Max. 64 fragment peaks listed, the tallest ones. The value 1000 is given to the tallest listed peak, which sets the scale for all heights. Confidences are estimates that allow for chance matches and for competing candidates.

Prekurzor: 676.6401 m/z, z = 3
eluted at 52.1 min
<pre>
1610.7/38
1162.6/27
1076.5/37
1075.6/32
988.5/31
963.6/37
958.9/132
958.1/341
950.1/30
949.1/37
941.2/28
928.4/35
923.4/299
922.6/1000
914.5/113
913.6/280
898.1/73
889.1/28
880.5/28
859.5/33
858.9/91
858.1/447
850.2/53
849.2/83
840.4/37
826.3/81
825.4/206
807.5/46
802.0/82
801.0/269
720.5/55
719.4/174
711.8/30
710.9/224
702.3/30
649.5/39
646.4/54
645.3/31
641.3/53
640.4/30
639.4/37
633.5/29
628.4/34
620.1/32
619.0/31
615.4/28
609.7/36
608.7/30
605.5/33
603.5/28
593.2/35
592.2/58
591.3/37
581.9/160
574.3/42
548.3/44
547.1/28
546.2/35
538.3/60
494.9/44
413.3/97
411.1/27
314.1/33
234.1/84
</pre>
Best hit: LAENYQFSSYPNQHN[Deamidated]SK
Certainty: leaning, 75%
Could also be: LAENYQFSSYPN[Deamidated]QHNSK, doubtful, 15%; LAENYQFSSYPNQ[Deamidated]HNSK, doubtful, 5%
Source protein: DJ-1/PfpI domain-containing protein (mhp127, Q601S4); Protein positions: 112-128; Measured neutral mass: 2026.898 Da
Fragment ions (top candidate): y15^2+ at 922.6, y14^2+ at 858.1, y16^2+ at 958.1, y15-H2O^2+ at 913.6, y13^2+ at 801.0, y7 at 825.4, y12^2+ or b6 at 719.4, y10^2+ at 581.9, y7^2+ at 413.3, y2 at 234.1, y7 isotope at 826.3, b15^2+ at 898.1, y9^2+ at 538.3, y7-H2O at 807.5, y8^2+ at 494.9, b14^2+ at 840.4, b5 at 591.3, b3 at 314.1, y9 at 1075.6, y8 at 988.5, b6-NH3 at 702.3, b4-NH3 at 411.1, y10 at 1162.6

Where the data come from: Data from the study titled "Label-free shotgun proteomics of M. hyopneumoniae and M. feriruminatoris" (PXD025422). Organisms in this study: Mesomycoplasma hyopneumoniae 232 and Mycoplasma feriruminatoris. Experimental condition: strain: 232; material: cells; medium: Hayflick medium without glucose with 0.5% sodium pyruvate; time: 48 h growth. The peptides come from proteins digested with trypsin. The spectra come from LTQ Orbitrap Velos, and fragmentation was by CID. Fragments were measured at unit resolution, so match them within 0.5 m/z.